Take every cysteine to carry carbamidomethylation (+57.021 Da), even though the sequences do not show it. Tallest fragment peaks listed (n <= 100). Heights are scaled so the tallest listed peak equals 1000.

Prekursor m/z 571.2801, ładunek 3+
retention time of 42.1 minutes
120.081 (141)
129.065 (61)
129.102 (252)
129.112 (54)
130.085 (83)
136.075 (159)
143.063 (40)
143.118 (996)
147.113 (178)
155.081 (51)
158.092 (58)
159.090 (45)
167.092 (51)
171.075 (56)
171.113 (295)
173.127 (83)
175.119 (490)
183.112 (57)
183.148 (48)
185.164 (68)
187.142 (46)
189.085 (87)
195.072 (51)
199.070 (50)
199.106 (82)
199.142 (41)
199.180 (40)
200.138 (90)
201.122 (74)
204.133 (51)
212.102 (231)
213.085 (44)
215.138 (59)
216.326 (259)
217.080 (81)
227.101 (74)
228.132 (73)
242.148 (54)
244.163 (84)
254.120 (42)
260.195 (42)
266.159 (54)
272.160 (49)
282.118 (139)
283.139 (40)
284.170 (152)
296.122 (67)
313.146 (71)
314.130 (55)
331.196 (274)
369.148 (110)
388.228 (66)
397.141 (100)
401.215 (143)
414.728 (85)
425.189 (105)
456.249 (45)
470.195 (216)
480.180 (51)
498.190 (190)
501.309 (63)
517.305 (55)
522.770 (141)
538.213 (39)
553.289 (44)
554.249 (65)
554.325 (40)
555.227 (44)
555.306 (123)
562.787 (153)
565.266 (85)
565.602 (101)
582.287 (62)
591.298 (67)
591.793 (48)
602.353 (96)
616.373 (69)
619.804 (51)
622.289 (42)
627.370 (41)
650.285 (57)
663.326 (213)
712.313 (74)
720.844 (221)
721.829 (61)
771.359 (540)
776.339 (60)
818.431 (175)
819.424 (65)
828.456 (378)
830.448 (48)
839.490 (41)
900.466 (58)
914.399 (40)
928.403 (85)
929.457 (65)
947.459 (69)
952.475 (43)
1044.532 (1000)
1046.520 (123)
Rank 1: GLTDSGHPESETINVR, 0.99
Modified residues: none
Molecular formula: C70H114N22O28
Calculated mass: 1710.8173 Da
Precursor error: +0.7 ppm
Share of listed intensity explained: 51%
Bond coverage: 11 of 15
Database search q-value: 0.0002
Order not shown by the fragments: G1-L2, P8-E9, S10-E11, N14-V15
Fragment annotation:
y1	175.119
y3	388.228
y4	501.309
y5	602.353
y7	818.431
y9	1044.532
y9++	522.770
y10++	591.298
y11++	619.804
y12++	663.326
y13++	720.844
y14++	771.359
b2	171.113
b3	272.160
y1-NH3	158.092
y7-NH3++	401.215
y8-H2O	929.457
y10-H2O++	582.287
y13-NH3++	712.313
b7-H2O	650.285
a2	143.118
a3	244.163
p-H2O+++	565.266
p-NH3+++	565.602
int LT-CO	187.142
int TD-CO	189.085
int TD-H2O	199.070
int PE-CO	199.106
int IN-CO	200.138
int LT	215.138
int TD	217.080
int PE	227.101
int IN	228.132
int SGH	282.118
imm(R)	129.112

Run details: The protein sample was treated with trypsin for digestion. Which instrument and fragmentation? Q Exactive HF-X and HCD.